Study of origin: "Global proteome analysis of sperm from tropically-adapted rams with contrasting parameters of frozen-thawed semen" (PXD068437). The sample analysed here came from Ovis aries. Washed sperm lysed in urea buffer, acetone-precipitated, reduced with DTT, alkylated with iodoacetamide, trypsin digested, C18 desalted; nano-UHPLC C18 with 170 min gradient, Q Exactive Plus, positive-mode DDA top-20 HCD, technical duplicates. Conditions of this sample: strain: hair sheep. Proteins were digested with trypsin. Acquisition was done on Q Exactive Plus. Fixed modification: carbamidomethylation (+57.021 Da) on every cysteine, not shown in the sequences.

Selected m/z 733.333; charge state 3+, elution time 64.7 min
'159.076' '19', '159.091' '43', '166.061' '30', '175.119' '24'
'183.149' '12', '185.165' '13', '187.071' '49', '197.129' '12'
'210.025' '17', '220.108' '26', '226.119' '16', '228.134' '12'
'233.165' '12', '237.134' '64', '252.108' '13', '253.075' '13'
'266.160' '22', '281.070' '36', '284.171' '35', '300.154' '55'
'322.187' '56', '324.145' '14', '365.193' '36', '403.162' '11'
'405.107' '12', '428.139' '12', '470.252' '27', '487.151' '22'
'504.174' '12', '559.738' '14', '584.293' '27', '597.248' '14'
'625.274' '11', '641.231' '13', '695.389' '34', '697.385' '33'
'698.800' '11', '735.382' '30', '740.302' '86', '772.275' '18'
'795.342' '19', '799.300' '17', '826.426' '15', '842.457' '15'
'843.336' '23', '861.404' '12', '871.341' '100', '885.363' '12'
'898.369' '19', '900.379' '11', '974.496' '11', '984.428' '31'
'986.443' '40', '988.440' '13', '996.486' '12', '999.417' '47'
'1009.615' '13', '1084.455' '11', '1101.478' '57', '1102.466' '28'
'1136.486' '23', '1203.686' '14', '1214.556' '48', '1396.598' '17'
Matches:
1. VHQMEDMILDCELNWHK [0.99]
Modified residues: only the fixed ones
Formula: C94H144N26O29S3
Calculated monoisotopic mass: 2196.9755 Da
Share of listed intensity explained: 46%
Bonds covered: 13 of 16
Precursor neutral mass: 2196.977 Da
Residues the ladder does not order: V1-H2, M4-E5, H16-K17
Peak assignments: {"159.09": "imm W", "228.13": "internal LN", "237.13": "b2", "266.16": "y2-H2O", "284.17": "y2", "324.15": "internal WH", "365.19": "b3", "403.16": "internal CEL", "405.11": "internal DCE", "470.25": "y3", "504.17": "internal QMED", "584.29": "y4", "625.27": "b5", "697.39": "y5", "740.30": "b6", "826.43": "y6", "871.34": "b7", "984.43": "b8", "986.44": "y7", "1084.46": "y8-NH3", "1101.48": "y8", "1214.56": "y9"}
Probably co-isolated: DALVWDTPYHTVSDCDFR, 3+, precursor 732.99. Ions: y1 175.12, b2 187.07, b3 300.15, y2 322.19, y4 597.25, y6 799.30, y7 898.37, y8 999.42, y11 1396.60